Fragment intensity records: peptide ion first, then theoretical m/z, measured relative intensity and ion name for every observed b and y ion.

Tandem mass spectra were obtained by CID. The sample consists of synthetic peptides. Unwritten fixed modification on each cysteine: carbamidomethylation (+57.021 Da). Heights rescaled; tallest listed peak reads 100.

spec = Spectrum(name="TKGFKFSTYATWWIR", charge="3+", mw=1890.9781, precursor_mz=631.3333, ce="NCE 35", x=[217.62, 230.15, 287.17, 288.20, 330.68, 355.21, 381.21, 434.24, 449.25, 474.28, 498.26, 530.78, 562.33, 566.30, 592.30, 616.82, 660.36, 665.83, 709.40, 709.86, 729.88, 761.41, 796.44, 803.41, 831.92, 832.45, 859.44, 897.48, 995.51, 1060.55, 1096.56, 1131.58, 1183.59, 1232.63, 1330.66, 1662.84], intensity=[1, 7, 2, 14, 3, 14, 6, 9, 6, 41, 17, 15, 17, 31, 22, 59, 43, 6, 15, 15, 14, 45, 9, 18, 73, 100, 19, 11, 10, 5, 3, 5, 2, 2, 1, 1], label=["b4++", "b2+", "b3+", "y2+", "y4++", "b6++", "y5++", "b4+", "b8++", "y3+", "y7++", "b9++", "b5+", "b10++", "y9++", "b11++", "y4+", "y10++", "b6+", "b12++", "y11++", "y5+", "b7+", "y12++", "y13++", "y6+", "b14++", "b8+", "y7+", "b9+", "y8+", "b10+", "y9+", "b11+", "y10+", "y13+"])

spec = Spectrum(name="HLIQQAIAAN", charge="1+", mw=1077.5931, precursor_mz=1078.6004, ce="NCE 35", x=[364.23, 492.29, 587.31, 620.35, 691.39, 715.37, 804.47, 828.46, 875.51, 941.54, 946.55], intensity=[1, 3, 1, 6, 15, 2, 50, 1, 51, 1, 100], label=["b3+", "b4+", "y6+", "b5+", "b6+", "y7+", "b7+", "y8+", "b8+", "y9+", "b9+"])

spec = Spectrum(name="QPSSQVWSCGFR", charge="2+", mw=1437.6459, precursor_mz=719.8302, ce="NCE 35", x=[226.12, 313.15, 322.19, 379.21, 400.18, 456.21, 520.24, 539.24, 563.76, 607.27, 626.27, 627.31, 655.80, 812.35, 813.39, 900.42, 911.42, 1039.48, 1060.45, 1126.51, 1213.54, 1264.54, 1310.59], intensity=[1, 1, 3, 15, 2, 3, 3, 20, 7, 9, 68, 33, 9, 100, 50, 2, 37, 6, 1, 3, 2, 2, 1], label=["b2+", "b3+", "y2+", "y3+", "b4+", "y7++", "y8++", "y4+", "y9++", "y10++", "y5+", "b6+", "y11++", "y6+", "b7+", "b8+", "y7+", "y8+", "b9+", "y9+", "y10+", "b11+", "y11+"])

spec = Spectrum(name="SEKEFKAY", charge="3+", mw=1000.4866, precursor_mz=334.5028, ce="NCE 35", x=[173.09, 182.08, 191.11, 217.08, 237.61, 253.12, 264.64, 345.18, 375.20, 381.21, 393.21, 410.71, 457.73, 474.22, 528.28, 621.29, 657.32, 749.38, 785.42], intensity=[1, 37, 1, 29, 14, 8, 7, 1, 14, 20, 100, 24, 60, 4, 19, 2, 4, 1, 1], label=["b3++", "y1+", "y3++", "b2+", "b4++", "y2+", "y4++", "b3+", "b6++", "y3+", "y6++", "b7++", "y7++", "b4+", "y4+", "b5+", "y5+", "b6+", "y6+"])

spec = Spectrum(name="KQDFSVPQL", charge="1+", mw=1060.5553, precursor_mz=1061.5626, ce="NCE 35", x=[357.21, 372.19, 456.28, 519.26, 543.31, 606.29, 690.38, 705.36, 802.41, 805.41, 930.47, 933.47], intensity=[5, 2, 1, 3, 1, 2, 1, 100, 2, 1, 8, 1], label=["y3+", "b3+", "y4+", "b4+", "y5+", "b5+", "y6+", "b6+", "b7+", "y7+", "b8+", "y8+"])